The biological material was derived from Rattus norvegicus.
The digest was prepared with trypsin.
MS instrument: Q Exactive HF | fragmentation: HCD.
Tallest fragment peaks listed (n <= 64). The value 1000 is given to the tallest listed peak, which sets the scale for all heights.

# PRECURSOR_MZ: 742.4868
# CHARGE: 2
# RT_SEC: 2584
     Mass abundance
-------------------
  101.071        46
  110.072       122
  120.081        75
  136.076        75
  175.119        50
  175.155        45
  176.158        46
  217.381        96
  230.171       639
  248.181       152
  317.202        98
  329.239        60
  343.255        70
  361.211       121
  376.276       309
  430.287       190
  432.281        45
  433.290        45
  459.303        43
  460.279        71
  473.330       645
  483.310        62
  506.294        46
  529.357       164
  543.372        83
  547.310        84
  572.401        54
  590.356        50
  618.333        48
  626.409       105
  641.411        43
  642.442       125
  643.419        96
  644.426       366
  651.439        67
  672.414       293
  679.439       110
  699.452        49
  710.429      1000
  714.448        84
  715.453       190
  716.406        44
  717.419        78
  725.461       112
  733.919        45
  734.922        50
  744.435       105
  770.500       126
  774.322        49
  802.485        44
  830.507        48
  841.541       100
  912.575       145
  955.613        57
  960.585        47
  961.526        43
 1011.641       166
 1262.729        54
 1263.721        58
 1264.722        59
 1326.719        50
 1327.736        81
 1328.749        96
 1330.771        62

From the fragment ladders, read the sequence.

The precursor appears at m/z 742.4868 with charge 2+; its neutral mass is 1482.959 Da.

y ladder, read from the C-terminal end, beginning with water plus a proton (19.018):
y1 376.276: +357.258 = K(+229.16)
y2 473.330: +97.054 = P
y3 572.401: +99.071 = V
y(n) 955.613: +383.212 = unidentified residues
Between the last y ion and the whole peptide (MH+): 528.35 = unidentified residues

Stepping through the b ions from the N-terminus, beginning from a proton (1.007):
b1 317.202: +316.195 = S with the terminal +229.16
b2 430.287: +113.085 = L/I
b3 529.357: +99.070 = V
b4 642.442: +113.085 = L/I
b5 770.500: +128.058 = Q
b6 841.541: +71.041 = A
b7 912.575: +71.034 = A
b8 1011.641: +99.066 = V
Subtract the last b ion from the whole peptide (MH+, less water): 454.31 = a gap (could be K(+229.16) + P, in either order)

The peptide (+229.16)-SIVLQAAVPK(+229.16) is the match, with a theoretical mass of 1482.954 Da. Telling L from I takes more than these masses.

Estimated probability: 0.99
Peaks accounted for: 473.330 y2 | 230.171 intact tag | 376.276 y1 | 430.287 b2 | 1011.641 b8 | 529.357 b3 | 912.575 b7 | 770.500 b5 | 642.442 b4 | 626.409 y4-17 | 841.541 b6 | 317.202 b1 | 955.613 y7 | 572.401 y3 | 101.071 imm. Q